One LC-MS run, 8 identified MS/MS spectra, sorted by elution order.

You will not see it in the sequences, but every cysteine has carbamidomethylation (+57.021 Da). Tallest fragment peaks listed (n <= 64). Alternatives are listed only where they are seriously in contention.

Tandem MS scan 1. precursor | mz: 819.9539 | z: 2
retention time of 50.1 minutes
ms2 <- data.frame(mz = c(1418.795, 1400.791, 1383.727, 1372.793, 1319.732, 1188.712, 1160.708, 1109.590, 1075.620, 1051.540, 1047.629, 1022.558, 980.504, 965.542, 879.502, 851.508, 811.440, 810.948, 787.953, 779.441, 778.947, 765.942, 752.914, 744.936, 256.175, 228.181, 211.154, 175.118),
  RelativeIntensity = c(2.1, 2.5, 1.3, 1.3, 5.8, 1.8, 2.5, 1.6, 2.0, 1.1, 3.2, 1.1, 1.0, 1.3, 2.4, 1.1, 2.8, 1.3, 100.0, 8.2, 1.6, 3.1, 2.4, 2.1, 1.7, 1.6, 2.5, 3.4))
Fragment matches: 175.118 is y1, 1383.727 is y13, 256.175 is b2, 879.502 is b9, 1075.620 is b11, 1188.712 is b12, 965.542 is y9-64, 1022.558 is y10-64, 1109.590 is y11-64, 1319.732 is y13-64, 1418.795 is y14-64, 1400.791 is b14-64, 228.181 is a2, 851.508 is a9, 1047.629 is a11, 1160.708 is a12, 787.953 is precursor-64^2+, 810.948 is precursor-18^2+, 811.440 is precursor-17^2+
Likeliest peptide: RVPISGPATPVLM[Oxidation]ER (prob. 0.90)

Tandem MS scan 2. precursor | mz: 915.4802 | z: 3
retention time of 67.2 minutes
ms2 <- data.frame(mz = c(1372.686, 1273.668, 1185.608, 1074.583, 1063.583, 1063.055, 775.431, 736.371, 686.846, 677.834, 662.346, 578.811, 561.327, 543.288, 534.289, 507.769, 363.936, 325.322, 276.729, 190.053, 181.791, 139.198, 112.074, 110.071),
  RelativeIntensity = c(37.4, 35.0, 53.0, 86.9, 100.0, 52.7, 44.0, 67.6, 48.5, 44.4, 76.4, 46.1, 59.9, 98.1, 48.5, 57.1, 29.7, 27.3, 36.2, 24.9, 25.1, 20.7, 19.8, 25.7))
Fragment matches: 534.289 is y6, 662.346 is y8, 775.431 is y9, 1074.583 is y12, 1273.668 is y14, 561.327 is b5, 507.769 is b9^2+, 543.288 is b10^2+, 578.811 is b11^2+, 1372.686 is b13, 686.846 is b13^2+, 736.371 is b14^2+, 1185.608 is y13-17, 677.834 is b13-18^2+, 110.071 is imm. H
Likeliest peptide: HRPVAPPCVAASEVAQGEILGATGGATK (prob. 0.90)

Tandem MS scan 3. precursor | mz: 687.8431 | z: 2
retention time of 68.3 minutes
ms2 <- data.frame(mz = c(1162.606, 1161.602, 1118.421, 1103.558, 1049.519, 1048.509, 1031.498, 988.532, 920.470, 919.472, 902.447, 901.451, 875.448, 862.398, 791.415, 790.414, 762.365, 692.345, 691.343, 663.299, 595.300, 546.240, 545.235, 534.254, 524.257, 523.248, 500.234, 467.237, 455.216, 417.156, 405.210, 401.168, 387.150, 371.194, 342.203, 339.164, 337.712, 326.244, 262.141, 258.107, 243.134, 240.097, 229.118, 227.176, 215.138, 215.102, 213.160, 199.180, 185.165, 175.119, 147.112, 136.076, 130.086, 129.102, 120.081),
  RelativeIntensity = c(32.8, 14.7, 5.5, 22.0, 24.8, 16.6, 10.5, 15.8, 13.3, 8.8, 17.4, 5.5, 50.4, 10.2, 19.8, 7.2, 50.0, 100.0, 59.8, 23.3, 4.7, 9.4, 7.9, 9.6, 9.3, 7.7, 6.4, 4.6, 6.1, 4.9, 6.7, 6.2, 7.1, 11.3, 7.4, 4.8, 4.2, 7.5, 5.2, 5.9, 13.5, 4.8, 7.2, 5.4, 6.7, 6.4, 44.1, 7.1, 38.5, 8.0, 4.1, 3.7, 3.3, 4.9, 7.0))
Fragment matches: 175.119 is y1, 405.210 is y3, 534.254 is y4, 663.299 is y5, 762.365 is y6, 875.448 is y7, 988.532 is y8, 1103.558 is y9, 387.150 is b4, 500.234 is b5, 595.300 is b6-18, 342.203 is int DLL
Likeliest peptide: GDVDLLVEETER (prob. 0.99)
Another precursor seems to contribute: VLLEQVPAGGFDK, 2+, precursor 686.88. Ions: 147.112 is y1, 213.160 is b2, 262.141 is y2, 326.244 is b3, 523.248 is y5, 691.343 is y7, 790.414 is y8

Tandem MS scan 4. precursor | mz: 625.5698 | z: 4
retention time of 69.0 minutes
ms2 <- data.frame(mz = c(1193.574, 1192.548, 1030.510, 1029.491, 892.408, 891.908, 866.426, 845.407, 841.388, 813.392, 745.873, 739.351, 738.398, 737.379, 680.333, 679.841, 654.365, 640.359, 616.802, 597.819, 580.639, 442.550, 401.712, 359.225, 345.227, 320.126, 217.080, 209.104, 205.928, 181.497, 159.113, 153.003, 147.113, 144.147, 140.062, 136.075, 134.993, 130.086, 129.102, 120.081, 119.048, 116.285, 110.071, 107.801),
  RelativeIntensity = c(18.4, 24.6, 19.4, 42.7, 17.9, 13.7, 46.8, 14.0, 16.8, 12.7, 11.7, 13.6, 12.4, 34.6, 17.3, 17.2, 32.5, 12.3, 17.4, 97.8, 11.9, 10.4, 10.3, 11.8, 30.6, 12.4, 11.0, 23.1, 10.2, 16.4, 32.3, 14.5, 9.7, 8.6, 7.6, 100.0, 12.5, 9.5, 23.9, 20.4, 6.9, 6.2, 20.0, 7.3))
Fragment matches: 147.113 is y1, 737.379 is y6, 866.426 is y7, 1029.491 is y8, 1192.548 is y9, 739.351 is y12^2+, 841.388 is y14^2+, 891.908 is y15^2+, 209.104 is b2, 359.225 is b7^2+, 597.819 is b12^2+, 654.365 is b13^2+, 129.102 is y1-18, 130.086 is y1-17, 1030.510 is b19-17^2+, 320.126 is int FGD, 110.071 is imm. H, 120.081 is imm. F, 136.075 is imm. Y, 892.408 is y15^2+ isotope
Likeliest peptide: HAVKPALTGFGDLYYEGKEFEK (prob. 0.90)

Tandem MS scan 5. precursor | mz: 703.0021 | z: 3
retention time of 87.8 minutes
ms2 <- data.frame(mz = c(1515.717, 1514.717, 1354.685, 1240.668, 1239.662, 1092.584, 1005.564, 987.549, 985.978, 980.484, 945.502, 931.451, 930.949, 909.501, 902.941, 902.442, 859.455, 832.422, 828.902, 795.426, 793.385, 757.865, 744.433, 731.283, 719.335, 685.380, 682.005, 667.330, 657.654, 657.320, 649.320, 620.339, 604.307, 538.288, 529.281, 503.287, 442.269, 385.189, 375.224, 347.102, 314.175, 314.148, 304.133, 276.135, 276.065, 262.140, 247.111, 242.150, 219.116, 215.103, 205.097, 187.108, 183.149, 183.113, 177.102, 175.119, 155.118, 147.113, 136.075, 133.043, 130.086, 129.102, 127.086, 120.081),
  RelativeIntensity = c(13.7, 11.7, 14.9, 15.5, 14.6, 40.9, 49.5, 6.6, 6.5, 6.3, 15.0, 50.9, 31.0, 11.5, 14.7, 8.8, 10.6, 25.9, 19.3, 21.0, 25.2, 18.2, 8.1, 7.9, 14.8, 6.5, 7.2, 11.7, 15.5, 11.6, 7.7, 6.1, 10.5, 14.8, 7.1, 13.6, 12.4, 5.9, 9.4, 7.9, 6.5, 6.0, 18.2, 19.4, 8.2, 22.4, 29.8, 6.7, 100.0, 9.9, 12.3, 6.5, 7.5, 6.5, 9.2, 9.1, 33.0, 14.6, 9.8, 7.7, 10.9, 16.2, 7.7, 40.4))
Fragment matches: 147.113 is y1, 262.140 is y2, 375.224 is y3, 538.288 is y4, 667.330 is y5, 795.426 is y6, 1005.564 is y8, 503.287 is y8^2+, 1239.662 is y10, 620.339 is y10^2+, 1354.685 is y11, 1514.717 is y12, 757.865 is y12^2+, 793.385 is y13^2+, 828.902 is y14^2+, 902.442 is y15^2+, 930.949 is y16^2+, 980.484 is y17^2+, 247.111 is b2, 304.133 is b3, 129.102 is y1-18, 130.086 is y1-17, 649.320 is y5-18, 987.549 is y8-18, 183.113 is b2-64, 529.281 is b6-64, 219.116 is a2, 276.135 is a3, 177.102 is int GF-28, 205.097 is int GF, 276.065 is int CD, 347.102 is int ACD, 744.433 is int PIKEYL, 120.081 is imm. F, 133.043 is imm. C(cam), 136.075 is imm. Y, 902.941 is y15^2+ isotope, 931.451 is y16^2+ isotope, 1240.668 is y10 isotope, 1515.717 is y12 isotope
Likeliest peptide: M[Oxidation]VGFAACDFSPIKEYLDK (prob. 0.99)

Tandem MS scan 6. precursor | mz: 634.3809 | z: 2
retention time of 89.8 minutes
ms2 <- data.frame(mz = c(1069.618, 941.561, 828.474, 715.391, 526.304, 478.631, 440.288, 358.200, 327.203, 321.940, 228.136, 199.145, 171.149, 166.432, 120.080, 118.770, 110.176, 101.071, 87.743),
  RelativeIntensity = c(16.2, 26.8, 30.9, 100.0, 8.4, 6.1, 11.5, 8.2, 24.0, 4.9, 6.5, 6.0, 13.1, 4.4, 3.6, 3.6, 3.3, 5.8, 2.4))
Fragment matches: 715.391 is y6, 358.200 is y6^2+, 828.474 is y7, 941.561 is y8, 1069.618 is y9, 199.145 is b2, 327.203 is b3, 440.288 is b4, 526.304 is y9-18^2+, 171.149 is a2, 228.136 is int VQ, 101.071 is imm. Q
Likeliest peptide: VVQLLPSWGLR (prob. 0.90)

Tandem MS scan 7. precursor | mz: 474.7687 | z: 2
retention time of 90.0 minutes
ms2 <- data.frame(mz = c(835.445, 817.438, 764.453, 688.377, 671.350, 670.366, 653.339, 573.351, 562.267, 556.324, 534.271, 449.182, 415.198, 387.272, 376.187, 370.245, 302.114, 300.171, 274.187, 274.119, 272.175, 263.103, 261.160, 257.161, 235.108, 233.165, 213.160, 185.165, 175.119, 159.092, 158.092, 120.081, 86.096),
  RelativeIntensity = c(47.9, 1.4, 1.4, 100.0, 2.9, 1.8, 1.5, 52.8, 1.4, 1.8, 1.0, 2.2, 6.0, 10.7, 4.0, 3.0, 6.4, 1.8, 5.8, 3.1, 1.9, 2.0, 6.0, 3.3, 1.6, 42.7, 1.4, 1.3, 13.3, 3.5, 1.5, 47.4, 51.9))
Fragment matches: 175.119 is y1, 274.187 is y2, 387.272 is y3, 573.351 is y4, 688.377 is y5, 835.445 is y6, 261.160 is b2, 376.187 is b3, 562.267 is b4, 158.092 is y1-17, 257.161 is y2-17, 370.245 is y3-17, 556.324 is y4-17, 670.366 is y5-18, 671.350 is y5-17, 817.438 is y6-18, 233.165 is a2, 534.271 is a4, 185.165 is int LV-28, 213.160 is int LV, 235.108 is int FD-28, 263.103 is int FD, 272.175 is int WL-28, 274.119 is int DW-28, 300.171 is int WL, 302.114 is int DW, 415.198 is int DWL, 449.182 is int FDW, 86.096 is imm. L/I, 120.081 is imm. F, 159.092 is imm. W
Likeliest peptide: LFDWLVR (prob. 0.99)

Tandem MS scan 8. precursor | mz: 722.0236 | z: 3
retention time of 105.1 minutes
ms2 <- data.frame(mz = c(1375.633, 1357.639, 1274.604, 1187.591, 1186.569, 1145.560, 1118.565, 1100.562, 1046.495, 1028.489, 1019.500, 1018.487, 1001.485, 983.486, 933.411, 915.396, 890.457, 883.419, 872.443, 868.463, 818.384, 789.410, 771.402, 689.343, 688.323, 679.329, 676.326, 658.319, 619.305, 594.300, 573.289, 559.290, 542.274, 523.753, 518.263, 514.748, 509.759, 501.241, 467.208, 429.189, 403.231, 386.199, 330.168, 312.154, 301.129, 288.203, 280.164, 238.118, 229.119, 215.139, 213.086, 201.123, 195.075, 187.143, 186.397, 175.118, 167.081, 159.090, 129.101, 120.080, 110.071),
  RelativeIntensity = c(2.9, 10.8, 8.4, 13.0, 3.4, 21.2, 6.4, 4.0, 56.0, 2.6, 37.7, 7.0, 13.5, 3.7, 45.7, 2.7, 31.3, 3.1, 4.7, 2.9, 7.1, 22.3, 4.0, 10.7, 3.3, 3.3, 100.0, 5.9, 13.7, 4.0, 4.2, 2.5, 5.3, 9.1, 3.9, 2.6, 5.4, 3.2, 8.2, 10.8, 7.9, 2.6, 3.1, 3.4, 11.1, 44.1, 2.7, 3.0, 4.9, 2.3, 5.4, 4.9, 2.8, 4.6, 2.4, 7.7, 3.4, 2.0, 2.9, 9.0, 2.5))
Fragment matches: 175.118 is y1, 288.203 is y2, 403.231 is y3, 518.263 is y4, 619.305 is y5, 676.326 is y6, 789.410 is y7, 890.457 is y8, 1019.500 is y9, 1118.565 is y10, 301.129 is b2, 429.189 is b3, 542.274 is b4, 689.343 is b5, 818.384 is b6, 933.411 is b7, 467.208 is b7^2+, 1046.495 is b8, 523.753 is b8^2+, 1145.560 is b9, 573.289 is b9^2+, 1274.604 is b10, 688.323 is b11^2+, 386.199 is y3-17, 658.319 is y6-18, 771.402 is y7-18, 872.443 is y8-18, 1001.485 is y9-18, 1100.562 is y10-18, 915.396 is b7-18, 1028.489 is b8-18, 514.748 is b8-18^2+, 1357.639 is b11-18, 679.329 is b11-18^2+, 187.143 is int TL-28, 201.123 is int DL-28, 215.139 is int TL, 229.119 is int DL, 312.154 is int VET-18, 330.168 is int VET, 110.071 is imm. H, 120.080 is imm. F
Likeliest peptide: YHQLFEDLVETLGTDDLR (prob. 0.99)

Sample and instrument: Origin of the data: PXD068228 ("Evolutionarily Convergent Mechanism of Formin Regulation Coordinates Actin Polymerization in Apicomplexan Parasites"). Taxon: Toxoplasma gondii ME49. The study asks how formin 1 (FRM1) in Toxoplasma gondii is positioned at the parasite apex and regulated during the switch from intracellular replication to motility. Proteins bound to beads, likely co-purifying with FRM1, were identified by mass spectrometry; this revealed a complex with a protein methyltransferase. Experimental condition: strain: ME49; extract: in-gel tryptic digest. The proteins had been digested by trypsin. The data come from Orbitrap Eclipse.